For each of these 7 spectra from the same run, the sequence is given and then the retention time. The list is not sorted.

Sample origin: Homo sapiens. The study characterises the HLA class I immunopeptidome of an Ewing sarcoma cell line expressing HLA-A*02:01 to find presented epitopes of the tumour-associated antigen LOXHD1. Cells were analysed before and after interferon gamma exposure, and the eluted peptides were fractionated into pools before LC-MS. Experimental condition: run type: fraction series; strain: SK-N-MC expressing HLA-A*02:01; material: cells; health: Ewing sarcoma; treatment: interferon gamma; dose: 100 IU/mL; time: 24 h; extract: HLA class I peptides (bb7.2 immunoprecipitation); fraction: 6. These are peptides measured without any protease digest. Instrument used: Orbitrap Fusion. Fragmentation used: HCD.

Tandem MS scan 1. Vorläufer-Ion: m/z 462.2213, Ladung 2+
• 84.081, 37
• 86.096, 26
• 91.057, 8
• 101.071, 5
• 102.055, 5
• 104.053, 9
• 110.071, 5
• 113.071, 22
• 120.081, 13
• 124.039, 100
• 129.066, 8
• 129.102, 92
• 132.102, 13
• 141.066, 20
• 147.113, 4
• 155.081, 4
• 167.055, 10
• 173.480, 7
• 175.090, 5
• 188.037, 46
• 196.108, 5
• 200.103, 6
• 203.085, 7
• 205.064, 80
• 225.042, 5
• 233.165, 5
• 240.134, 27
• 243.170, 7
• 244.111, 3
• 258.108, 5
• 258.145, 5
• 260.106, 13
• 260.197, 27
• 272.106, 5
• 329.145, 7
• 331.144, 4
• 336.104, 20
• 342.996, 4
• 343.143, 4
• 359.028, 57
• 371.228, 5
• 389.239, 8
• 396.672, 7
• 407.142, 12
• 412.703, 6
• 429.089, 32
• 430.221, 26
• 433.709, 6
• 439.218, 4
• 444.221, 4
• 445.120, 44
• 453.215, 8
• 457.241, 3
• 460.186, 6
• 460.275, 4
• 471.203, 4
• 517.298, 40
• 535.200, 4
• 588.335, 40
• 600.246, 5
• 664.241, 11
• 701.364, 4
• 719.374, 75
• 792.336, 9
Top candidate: GM[Oxidation]MAGAEKL
Reliability: confident
Fragment assignments:
• 84.081, 37 imm. K-NH3
• 86.096, 26 imm. L/I
• 91.057, 8 ?
• 101.071, 5 ?
• 102.055, 5 imm. E
• 104.053, 9 imm. M
• 110.071, 5 ?
• 113.071, 22 ?
• 120.081, 13 ?
• 124.039, 100 ?
• 129.066, 8 ?
• 129.102, 92 ?
• 132.102, 13 y1
• 141.066, 20 b2-CH4SO
• 147.113, 4 ?
• 155.081, 4 ?
• 167.055, 10 ?
• 173.480, 7 ?
• 175.090, 5 ?
• 188.037, 46 ?
• 196.108, 5 ?
• 200.103, 6 int AGA
• 203.085, 7 ?
• 205.064, 80 b2
• 225.042, 5 ?
• 233.165, 5 ?
• 240.134, 27 ?
• 243.170, 7 y2-NH3
• 244.111, 3 ?
• 258.108, 5 int GAE
• 258.145, 5 ?
• 260.106, 13 int MAG
• 260.197, 27 y2
• 272.106, 5 b3-CH4SO
• 329.145, 7 int AGAE
• 331.144, 4 int MAGA
• 336.104, 20 b3
• 342.996, 4 ?
• 343.143, 4 b4-CH4SO
• 359.028, 57 ?
• 371.228, 5 y3-H2O
• 389.239, 8 y3
• 396.672, 7 b8^2
• 407.142, 12 b4
• 412.703, 6 ?
• 429.089, 32 ?
• 430.221, 26 p-CH4SO^2
• 433.709, 6 y8^2
• 439.218, 4 ?
• 444.221, 4 ?
• 445.120, 44 ?
• 453.215, 8 p-H2O^2
• 457.241, 3 ?
• 460.186, 6 ?
• 460.275, 4 y4
• 471.203, 4 b6-CH4SO
• 517.298, 40 y5
• 535.200, 4 b6
• 588.335, 40 y6
• 600.246, 5 b7-CH4SO
• 664.241, 11 b7
• 701.364, 4 y7-H2O
• 719.374, 75 y7
• 792.336, 9 b8
Recorded at 31.3 min

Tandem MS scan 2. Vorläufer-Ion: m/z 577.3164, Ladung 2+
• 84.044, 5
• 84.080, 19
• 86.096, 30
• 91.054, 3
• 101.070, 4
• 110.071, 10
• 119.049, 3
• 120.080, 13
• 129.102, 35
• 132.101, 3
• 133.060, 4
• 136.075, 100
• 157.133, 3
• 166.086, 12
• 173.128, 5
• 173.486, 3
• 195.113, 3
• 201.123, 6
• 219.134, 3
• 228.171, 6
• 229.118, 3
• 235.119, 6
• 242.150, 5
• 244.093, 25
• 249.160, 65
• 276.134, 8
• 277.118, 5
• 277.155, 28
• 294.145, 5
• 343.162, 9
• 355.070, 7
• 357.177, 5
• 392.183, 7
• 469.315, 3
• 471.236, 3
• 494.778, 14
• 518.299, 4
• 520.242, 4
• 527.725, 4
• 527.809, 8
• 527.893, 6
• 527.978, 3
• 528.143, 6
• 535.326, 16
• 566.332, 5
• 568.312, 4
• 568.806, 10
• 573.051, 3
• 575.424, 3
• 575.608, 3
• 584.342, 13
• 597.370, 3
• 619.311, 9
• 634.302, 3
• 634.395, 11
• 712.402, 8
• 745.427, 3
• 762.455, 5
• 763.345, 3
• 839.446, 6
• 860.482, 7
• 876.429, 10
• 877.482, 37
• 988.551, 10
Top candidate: YLDQVKLQF
Reliability: confident
Fragment assignments:
• 84.044, 5 imm. Q-NH3
• 84.080, 19 imm. K-NH3
• 86.096, 30 imm. L/I
• 91.054, 3 ?
• 101.070, 4 imm. Q
• 110.071, 10 ?
• 119.049, 3 ?
• 120.080, 13 imm. F
• 129.102, 35 ?
• 132.101, 3 ?
• 133.060, 4 ?
• 136.075, 100 imm. Y
• 157.133, 3 ?
• 166.086, 12 y1
• 173.128, 5 ?
• 173.486, 3 ?
• 195.113, 3 ?
• 201.123, 6 int LD-CO
• 219.134, 3 ?
• 228.171, 6 int VK
• 229.118, 3 int LD
• 235.119, 6 ?
• 242.150, 5 int LQ
• 244.093, 25 int DQ
• 249.160, 65 a2
• 276.134, 8 y2-H2O
• 277.118, 5 y2-NH3
• 277.155, 28 b2
• 294.145, 5 y2
• 343.162, 9 int DQV
• 355.070, 7 ?
• 357.177, 5 int LDQ
• 392.183, 7 b3
• 469.315, 3 int QVKL
• 471.236, 3 ?
• 494.778, 14 b8^2
• 518.299, 4 y4-NH3
• 520.242, 4 b4
• 527.725, 4 ?
• 527.809, 8 ?
• 527.893, 6 ?
• 527.978, 3 ?
• 528.143, 6 ?
• 535.326, 16 y4
• 566.332, 5 ?
• 568.312, 4 p-H2O^2
• 568.806, 10 p-NH3^2
• 573.051, 3 ?
• 575.424, 3 ?
• 575.608, 3 ?
• 584.342, 13 ?
• 597.370, 3 ?
• 619.311, 9 b5
• 634.302, 3 ?
• 634.395, 11 y5
• 712.402, 8 ?
• 745.427, 3 y6-NH3
• 762.455, 5 y6
• 763.345, 3 ?
• 839.446, 6 ?
• 860.482, 7 ?
• 876.429, 10 ?
• 877.482, 37 y7
• 988.551, 10 b8
Recorded at 76.2 min

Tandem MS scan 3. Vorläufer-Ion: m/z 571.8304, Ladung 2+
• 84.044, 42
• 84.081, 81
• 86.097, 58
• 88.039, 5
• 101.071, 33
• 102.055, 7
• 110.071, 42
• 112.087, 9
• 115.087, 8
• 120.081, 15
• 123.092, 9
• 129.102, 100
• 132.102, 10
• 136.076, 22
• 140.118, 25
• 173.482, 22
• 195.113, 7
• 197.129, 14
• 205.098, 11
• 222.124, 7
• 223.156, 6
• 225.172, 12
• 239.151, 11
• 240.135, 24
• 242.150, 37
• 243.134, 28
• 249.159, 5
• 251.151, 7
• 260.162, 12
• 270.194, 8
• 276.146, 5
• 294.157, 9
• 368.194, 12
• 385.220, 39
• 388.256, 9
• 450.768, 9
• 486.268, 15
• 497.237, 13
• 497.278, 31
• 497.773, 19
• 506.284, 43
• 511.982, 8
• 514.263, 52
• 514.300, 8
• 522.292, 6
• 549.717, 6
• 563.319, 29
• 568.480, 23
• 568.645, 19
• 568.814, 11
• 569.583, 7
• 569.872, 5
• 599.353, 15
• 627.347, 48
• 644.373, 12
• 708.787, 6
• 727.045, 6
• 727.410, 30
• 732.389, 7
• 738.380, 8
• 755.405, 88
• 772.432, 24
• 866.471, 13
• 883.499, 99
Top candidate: RLDELQKQL
Reliability: confident
Fragment assignments:
• 84.044, 42 imm. E-H2O
• 84.081, 81 imm. K-NH3
• 86.097, 58 imm. L/I
• 88.039, 5 imm. D
• 101.071, 33 imm. Q
• 102.055, 7 imm. E
• 110.071, 42 ?
• 112.087, 9 imm. R-NH3
• 115.087, 8 ?
• 120.081, 15 ?
• 123.092, 9 ?
• 129.102, 100 ?
• 132.102, 10 y1
• 136.076, 22 ?
• 140.118, 25 ?
• 173.482, 22 ?
• 195.113, 7 ?
• 197.129, 14 ?
• 205.098, 11 ?
• 222.124, 7 ?
• 223.156, 6 ?
• 225.172, 12 ?
• 239.151, 11 ?
• 240.135, 24 ?
• 242.150, 37 y2-H2O
• 243.134, 28 y2-NH3
• 249.159, 5 ?
• 251.151, 7 ?
• 260.162, 12 y2
• 270.194, 8 b2
• 276.146, 5 ?
• 294.157, 9 ?
• 368.194, 12 b3-NH3
• 385.220, 39 b3
• 388.256, 9 y3
• 450.768, 9 ?
• 486.268, 15 a4
• 497.237, 13 b4-NH3
• 497.278, 31 b8-H2O^2
• 497.773, 19 b8-NH3^2
• 506.284, 43 b8^2
• 511.982, 8 ?
• 514.263, 52 b4
• 514.300, 8 ?
• 522.292, 6 ?
• 549.717, 6 ?
• 563.319, 29 p-NH3^2
• 568.480, 23 ?
• 568.645, 19 ?
• 568.814, 11 ?
• 569.583, 7 ?
• 569.872, 5 ?
• 599.353, 15 a5
• 627.347, 48 b5
• 644.373, 12 ?
• 708.787, 6 ?
• 727.045, 6 ?
• 727.410, 30 a6
• 732.389, 7 ?
• 738.380, 8 b6-NH3
• 755.405, 88 b6
• 772.432, 24 ?
• 866.471, 13 b7-NH3
• 883.499, 99 b7
Recorded at 44.0 min

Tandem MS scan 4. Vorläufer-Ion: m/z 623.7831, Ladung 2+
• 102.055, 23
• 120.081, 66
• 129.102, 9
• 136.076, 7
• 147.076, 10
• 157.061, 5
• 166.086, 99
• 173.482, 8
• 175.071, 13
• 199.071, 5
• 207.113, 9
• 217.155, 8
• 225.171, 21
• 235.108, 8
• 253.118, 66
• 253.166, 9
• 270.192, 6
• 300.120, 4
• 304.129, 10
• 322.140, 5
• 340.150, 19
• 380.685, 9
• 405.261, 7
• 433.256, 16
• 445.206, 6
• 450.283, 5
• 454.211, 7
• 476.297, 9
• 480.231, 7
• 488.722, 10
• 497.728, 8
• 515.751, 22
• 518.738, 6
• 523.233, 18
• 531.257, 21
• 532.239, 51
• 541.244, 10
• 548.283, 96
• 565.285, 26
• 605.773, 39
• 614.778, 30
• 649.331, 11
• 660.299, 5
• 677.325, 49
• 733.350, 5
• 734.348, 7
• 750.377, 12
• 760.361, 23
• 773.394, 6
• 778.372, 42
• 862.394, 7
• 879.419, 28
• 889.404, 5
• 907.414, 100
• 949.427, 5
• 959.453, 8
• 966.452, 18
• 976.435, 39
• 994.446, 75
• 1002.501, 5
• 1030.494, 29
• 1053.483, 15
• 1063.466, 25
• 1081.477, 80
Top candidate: RLYDETESSF
Reliability: confident
Fragment assignments:
• 102.055, 23 imm. E
• 120.081, 66 imm. F
• 129.102, 9 ?
• 136.076, 7 imm. Y
• 147.076, 10 int SS-CO
• 157.061, 5 int SS-H2O
• 166.086, 99 y1
• 173.482, 8 ?
• 175.071, 13 int SS
• 199.071, 5 ?
• 207.113, 9 ?
• 217.155, 8 ?
• 225.171, 21 ?
• 235.108, 8 y2-H2O
• 253.118, 66 y2
• 253.166, 9 b2-NH3
• 270.192, 6 b2
• 300.120, 4 ?
• 304.129, 10 ?
• 322.140, 5 y3-H2O
• 340.150, 19 y3
• 380.685, 9 b6-H2O^2
• 405.261, 7 a3
• 433.256, 16 b3
• 445.206, 6 b7-H2O^2
• 450.283, 5 ?
• 454.211, 7 b7^2
• 476.297, 9 ?
• 480.231, 7 ?
• 488.722, 10 b8-H2O^2
• 497.728, 8 b8^2
• 515.751, 22 ?
• 518.738, 6 ?
• 523.233, 18 ?
• 531.257, 21 b4-NH3
• 532.239, 51 b9-H2O^2
• 541.244, 10 b9^2
• 548.283, 96 b4
• 565.285, 26 ?
• 605.773, 39 ?
• 614.778, 30 p-H2O^2
• 649.331, 11 a5
• 660.299, 5 b5-NH3
• 677.325, 49 b5
• 733.350, 5 ?
• 734.348, 7 ?
• 750.377, 12 a6
• 760.361, 23 b6-H2O
• 773.394, 6 ?
• 778.372, 42 b6
• 862.394, 7 ?
• 879.419, 28 a7
• 889.404, 5 b7-H2O
• 907.414, 100 b7
• 949.427, 5 ?
• 959.453, 8 ?
• 966.452, 18 a8
• 976.435, 39 b8-H2O
• 994.446, 75 b8
• 1002.501, 5 ?
• 1030.494, 29 ?
• 1053.483, 15 a9
• 1063.466, 25 b9-H2O
• 1081.477, 80 b9
Recorded at 51.8 min

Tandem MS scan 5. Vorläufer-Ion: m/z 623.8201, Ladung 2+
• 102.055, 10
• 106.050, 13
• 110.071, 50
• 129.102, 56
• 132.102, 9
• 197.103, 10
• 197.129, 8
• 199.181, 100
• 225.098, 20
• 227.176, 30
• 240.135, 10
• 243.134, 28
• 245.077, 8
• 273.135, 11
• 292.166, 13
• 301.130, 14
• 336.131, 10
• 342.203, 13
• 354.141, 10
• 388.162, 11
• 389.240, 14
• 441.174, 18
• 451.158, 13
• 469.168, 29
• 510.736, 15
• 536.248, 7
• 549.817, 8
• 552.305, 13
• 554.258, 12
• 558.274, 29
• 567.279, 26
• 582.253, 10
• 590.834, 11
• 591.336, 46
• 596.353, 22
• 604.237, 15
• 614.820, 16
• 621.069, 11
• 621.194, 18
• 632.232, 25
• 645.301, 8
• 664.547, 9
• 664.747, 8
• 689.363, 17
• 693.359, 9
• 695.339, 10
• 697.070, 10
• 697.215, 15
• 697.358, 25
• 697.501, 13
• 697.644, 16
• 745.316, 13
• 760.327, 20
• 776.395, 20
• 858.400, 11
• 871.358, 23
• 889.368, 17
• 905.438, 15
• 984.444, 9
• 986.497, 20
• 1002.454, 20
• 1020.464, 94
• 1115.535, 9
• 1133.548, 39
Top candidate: ILDESHYKEL
Reliability: confident
Fragment assignments:
• 102.055, 10 imm. E
• 106.050, 13 ?
• 110.071, 50 imm. H
• 129.102, 56 ?
• 132.102, 9 y1
• 197.103, 10 int SH-CO
• 197.129, 8 ?
• 199.181, 100 a2
• 225.098, 20 int SH
• 227.176, 30 b2
• 240.135, 10 ?
• 243.134, 28 y2-H2O
• 245.077, 8 int DE
• 273.135, 11 int HY-CO
• 292.166, 13 int YK
• 301.130, 14 int HY
• 336.131, 10 int ESH-H2O
• 342.203, 13 b3
• 354.141, 10 int ESH
• 388.162, 11 int SHY
• 389.240, 14 y3
• 441.174, 18 ?
• 451.158, 13 ?
• 469.168, 29 int DESH
• 510.736, 15 y8^2
• 536.248, 7 ?
• 549.817, 8 ?
• 552.305, 13 y4
• 554.258, 12 ?
• 558.274, 29 b5
• 567.279, 26 y9^2
• 582.253, 10 ?
• 590.834, 11 ?
• 591.336, 46 ?
• 596.353, 22 ?
• 604.237, 15 ?
• 614.820, 16 p-H2O^2
• 621.069, 11 ?
• 621.194, 18 ?
• 632.232, 25 ?
• 645.301, 8 ?
• 664.547, 9 ?
• 664.747, 8 ?
• 689.363, 17 y5
• 693.359, 9 ?
• 695.339, 10 b6
• 697.070, 10 ?
• 697.215, 15 ?
• 697.358, 25 ?
• 697.501, 13 ?
• 697.644, 16 ?
• 745.316, 13 ?
• 760.327, 20 ?
• 776.395, 20 y6
• 858.400, 11 b7
• 871.358, 23 ?
• 889.368, 17 ?
• 905.438, 15 y7
• 984.444, 9 ?
• 986.497, 20 b8
• 1002.454, 20 y8-H2O
• 1020.464, 94 y8
• 1115.535, 9 b9
• 1133.548, 39 y9
Recorded at 43.7 min

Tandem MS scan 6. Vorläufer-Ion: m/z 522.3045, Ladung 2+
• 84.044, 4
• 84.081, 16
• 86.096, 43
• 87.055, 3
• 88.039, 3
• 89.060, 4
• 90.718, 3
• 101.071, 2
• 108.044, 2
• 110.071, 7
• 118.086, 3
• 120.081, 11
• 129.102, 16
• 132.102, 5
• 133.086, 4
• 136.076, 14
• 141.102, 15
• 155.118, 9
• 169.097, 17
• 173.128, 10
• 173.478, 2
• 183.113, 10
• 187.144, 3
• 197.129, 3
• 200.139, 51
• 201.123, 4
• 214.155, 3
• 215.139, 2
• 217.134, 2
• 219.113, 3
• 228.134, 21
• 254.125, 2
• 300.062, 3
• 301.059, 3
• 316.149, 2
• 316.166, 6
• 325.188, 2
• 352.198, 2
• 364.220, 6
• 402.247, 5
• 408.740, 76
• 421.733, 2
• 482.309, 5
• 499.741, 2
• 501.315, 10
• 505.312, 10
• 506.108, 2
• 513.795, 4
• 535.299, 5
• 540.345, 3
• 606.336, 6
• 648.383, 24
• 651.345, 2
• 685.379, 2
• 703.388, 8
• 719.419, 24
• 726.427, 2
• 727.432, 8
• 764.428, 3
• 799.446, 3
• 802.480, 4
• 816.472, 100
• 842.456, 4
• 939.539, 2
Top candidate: NLPAFVNRL
Reliability: confident
Fragment assignments:
• 84.044, 4 ?
• 84.081, 16 ?
• 86.096, 43 imm. L/I
• 87.055, 3 a1
• 88.039, 3 ?
• 89.060, 4 ?
• 90.718, 3 ?
• 101.071, 2 ?
• 108.044, 2 ?
• 110.071, 7 ?
• 118.086, 3 ?
• 120.081, 11 imm. F
• 129.102, 16 ?
• 132.102, 5 y1
• 133.086, 4 ?
• 136.076, 14 ?
• 141.102, 15 int PA-CO
• 155.118, 9 ?
• 169.097, 17 int PA
• 173.128, 10 ?
• 173.478, 2 ?
• 183.113, 10 ?
• 187.144, 3 ?
• 197.129, 3 ?
• 200.139, 51 a2
• 201.123, 4 ?
• 214.155, 3 ?
• 215.139, 2 ?
• 217.134, 2 ?
• 219.113, 3 int AF
• 228.134, 21 b2
• 254.125, 2 ?
• 300.062, 3 ?
• 301.059, 3 ?
• 316.149, 2 ?
• 316.166, 6 int PAF
• 325.188, 2 b3
• 352.198, 2 ?
• 364.220, 6 ?
• 402.247, 5 y3
• 408.740, 76 y7^2
• 421.733, 2 ?
• 482.309, 5 ?
• 499.741, 2 ?
• 501.315, 10 y4
• 505.312, 10 ?
• 506.108, 2 ?
• 513.795, 4 p-NH3^2
• 535.299, 5 ?
• 540.345, 3 ?
• 606.336, 6 ?
• 648.383, 24 y5
• 651.345, 2 ?
• 685.379, 2 int PAFVNR
• 703.388, 8 ?
• 719.419, 24 y6
• 726.427, 2 ?
• 727.432, 8 ?
• 764.428, 3 ?
• 799.446, 3 y7-NH3
• 802.480, 4 ?
• 816.472, 100 y7
• 842.456, 4 ?
• 939.539, 2 ?
Recorded at 72.3 min

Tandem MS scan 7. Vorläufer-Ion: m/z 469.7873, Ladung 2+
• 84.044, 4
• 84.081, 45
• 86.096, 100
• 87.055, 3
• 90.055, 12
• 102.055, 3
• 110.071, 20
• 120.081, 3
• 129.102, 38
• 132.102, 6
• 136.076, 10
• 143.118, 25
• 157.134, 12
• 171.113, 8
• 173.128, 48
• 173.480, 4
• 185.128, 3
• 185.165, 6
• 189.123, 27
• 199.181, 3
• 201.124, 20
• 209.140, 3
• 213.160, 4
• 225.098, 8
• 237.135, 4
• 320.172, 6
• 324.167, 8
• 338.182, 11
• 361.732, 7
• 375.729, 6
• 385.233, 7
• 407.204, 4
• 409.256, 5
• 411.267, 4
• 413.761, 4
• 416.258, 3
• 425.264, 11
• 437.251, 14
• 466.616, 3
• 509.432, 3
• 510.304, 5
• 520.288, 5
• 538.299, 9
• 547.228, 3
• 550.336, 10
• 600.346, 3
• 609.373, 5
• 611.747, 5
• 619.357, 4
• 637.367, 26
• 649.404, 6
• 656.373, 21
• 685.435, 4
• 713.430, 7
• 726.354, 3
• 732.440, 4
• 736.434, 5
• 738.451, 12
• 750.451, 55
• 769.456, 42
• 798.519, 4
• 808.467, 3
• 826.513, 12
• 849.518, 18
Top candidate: SLLSHVIVA
Reliability: confident
Fragment assignments:
• 84.044, 4 ?
• 84.081, 45 ?
• 86.096, 100 imm. L/I
• 87.055, 3 ?
• 90.055, 12 y1
• 102.055, 3 ?
• 110.071, 20 imm. H
• 120.081, 3 ?
• 129.102, 38 ?
• 132.102, 6 ?
• 136.076, 10 ?
• 143.118, 25 ?
• 157.134, 12 ?
• 171.113, 8 y2-H2O
• 173.128, 48 a2
• 173.480, 4 ?
• 185.128, 3 ?
• 185.165, 6 int VI-CO
• 189.123, 27 y2
• 199.181, 3 ?
• 201.124, 20 b2
• 209.140, 3 int HV-CO
• 213.160, 4 int VI
• 225.098, 8 int SH
• 237.135, 4 int HV
• 320.172, 6 int LSH-H2O
• 324.167, 8 int SHV
• 338.182, 11 int LSH
• 361.732, 7 ?
• 375.729, 6 b7^2
• 385.233, 7 ?
• 407.204, 4 ?
• 409.256, 5 ?
• 411.267, 4 ?
• 413.761, 4 ?
• 416.258, 3 b8-H2O^2
• 425.264, 11 b8^2
• 437.251, 14 int LSHV
• 466.616, 3 ?
• 509.432, 3 ?
• 510.304, 5 a5
• 520.288, 5 b5-H2O
• 538.299, 9 b5
• 547.228, 3 ?
• 550.336, 10 ?
• 600.346, 3 ?
• 609.373, 5 a6
• 611.747, 5 ?
• 619.357, 4 b6-H2O
• 637.367, 26 b6
• 649.404, 6 ?
• 656.373, 21 ?
• 685.435, 4 ?
• 713.430, 7 ?
• 726.354, 3 ?
• 732.440, 4 b7-H2O
• 736.434, 5 ?
• 738.451, 12 y7
• 750.451, 55 b7
• 769.456, 42 ?
• 798.519, 4 ?
• 808.467, 3 ?
• 826.513, 12 ?
• 849.518, 18 b8
Recorded at 71.6 min